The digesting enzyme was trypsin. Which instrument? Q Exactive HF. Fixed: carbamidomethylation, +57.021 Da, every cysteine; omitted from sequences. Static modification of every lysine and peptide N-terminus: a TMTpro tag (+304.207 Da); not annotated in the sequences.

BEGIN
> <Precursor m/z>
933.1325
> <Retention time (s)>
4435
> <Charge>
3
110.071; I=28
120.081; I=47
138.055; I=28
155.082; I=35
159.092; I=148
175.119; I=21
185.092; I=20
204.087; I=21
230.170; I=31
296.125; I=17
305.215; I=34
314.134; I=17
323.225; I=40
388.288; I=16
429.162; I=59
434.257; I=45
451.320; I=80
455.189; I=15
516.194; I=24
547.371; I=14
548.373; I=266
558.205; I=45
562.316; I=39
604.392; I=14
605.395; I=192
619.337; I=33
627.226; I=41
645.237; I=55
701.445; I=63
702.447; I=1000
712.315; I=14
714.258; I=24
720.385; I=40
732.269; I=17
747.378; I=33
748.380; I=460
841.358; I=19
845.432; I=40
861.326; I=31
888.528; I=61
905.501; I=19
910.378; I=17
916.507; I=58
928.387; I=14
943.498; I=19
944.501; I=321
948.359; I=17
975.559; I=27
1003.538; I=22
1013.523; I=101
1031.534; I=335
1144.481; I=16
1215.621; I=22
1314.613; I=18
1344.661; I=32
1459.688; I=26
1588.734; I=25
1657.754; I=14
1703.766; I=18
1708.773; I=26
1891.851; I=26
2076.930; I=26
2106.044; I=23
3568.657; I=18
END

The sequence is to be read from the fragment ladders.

Precursor at m/z 933.1325 and 3+, hence neutral mass 2796.376 Da.

y ladder, read from the C-terminal end, beginning with water plus a proton (19.018):
y1 451.320: +432.302 = K(+304.21)
y2 548.373: +97.053 = P
y3 605.395: +57.022 = G
y4 702.447: +97.052 = P
y5 888.528: +186.081 = W
y6 975.559: +87.031 = S
The last y ion falls 1821.82 short of MH+, which corresponds to an unassigned stretch

For the b series, read from the N-terminus and start from a proton (1.007):
b1 434.257: +433.250 = E with the terminal +304.21
b2 562.316: +128.059 = Q
b3 619.337: +57.021 = G
b4 748.380: +129.043 = E
b5 845.432: +97.052 = P
b6 944.501: +99.069 = V
b7 1031.534: +87.033 = S
b9 1215.621: +184.087 = a gap that fits P + S (order open)
b10 1344.661: +129.040 = E
b11 1459.688: +115.027 = D
b12 1588.734: +129.046 = E

Across the two ladders, b 1588.734 to the complement of y 975.559: 234.10 = a gap that fits A + Y, or F + S, or H + P (order open)

Reading, N- to C-terminus: EQGEPVS[184.087 Da]EDE[234.10 Da]SWPGPK (unresolved stretches are given as masses).

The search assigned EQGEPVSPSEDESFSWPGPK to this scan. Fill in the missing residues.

184.087 = PS (calculated 184.085)
234.10 = SF (calculated 234.100)
Whole peptide: calculated 2796.374 Da, measured 2796.376.

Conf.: 99%
Assignments: 451.32: y1 +K, 548.37: y2 +P, 605.40: y3 +G, 702.45: y4 +P, 888.53: y5 +W, 975.56: y6 +S, 434.26: b1 +E, 562.32: b2 +Q, 619.34: b3 +G, 748.38: b4 +E, 845.43: b5 +P, 944.50: b6 +V, 1031.53: b7 +S, 1215.62: b9 +PS, 1344.66: b10 +E, 1459.69: b11 +D, 1588.73: b12 +E, 1013.52: b7-H2O, 1657.75: b13-H2O, 1891.85: b15-H2O, 720.39: a4, 916.51: a6, 1003.54: a7, 155.08: internal PG, 185.09: internal SP, 296.13: internal PSE-H2O, 314.13: internal PSE, 429.16: internal PSED, 558.21: internal PSEDE, 645.24: internal PSEDES, 120.08: F immonium, 159.09: W immonium, 305.22: tag ion